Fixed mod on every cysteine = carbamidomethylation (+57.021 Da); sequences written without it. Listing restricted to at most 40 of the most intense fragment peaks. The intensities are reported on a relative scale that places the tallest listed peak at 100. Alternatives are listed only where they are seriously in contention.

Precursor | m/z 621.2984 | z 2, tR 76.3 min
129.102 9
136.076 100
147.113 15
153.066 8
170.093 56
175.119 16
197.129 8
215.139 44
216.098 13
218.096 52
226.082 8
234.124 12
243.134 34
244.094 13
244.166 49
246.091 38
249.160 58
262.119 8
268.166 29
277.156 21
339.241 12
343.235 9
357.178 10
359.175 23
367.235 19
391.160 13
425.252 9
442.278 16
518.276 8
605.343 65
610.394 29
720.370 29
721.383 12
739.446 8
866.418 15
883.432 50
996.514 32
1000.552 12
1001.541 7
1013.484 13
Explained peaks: 136.076 immonium Y, 175.119 y1, 218.096 a2, 246.091 b2, 249.160 int(LY-CO), 268.166 int(PAV), 277.156 int(LY), 359.175 b3, 425.252 y4-NH3, 442.278 y4, 605.343 y5, 720.370 y6, 883.432 y7, 996.514 y8
Likeliest peptide: NMLYDYPAVR
ID confidence: 90%
Not ruled out: none found
Modifications: none
Theoretical neutral mass: 1240.5910 Da
Precursor mass error: -7.1 ppm
Matched intensity: 55%
Cleavages seen: 6 of 9
Order not shown by the fragments: N1-M2, P7-V9
Likely also present: IENFEPVAVPK (2+, m/z 621.84): 147.113 y1, 243.134 b2, 244.166 y2, 343.235 y3, 357.178 b3, 610.394 y6, 1000.552 y9

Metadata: This sample is of Bombyx mori origin. The sample: material: whole animal; time: egg, freshly laid (white); stage: egg. Proteins were digested with trypsin. MS2 spectra: HCD, acquired on Orbitrap Exploris 480.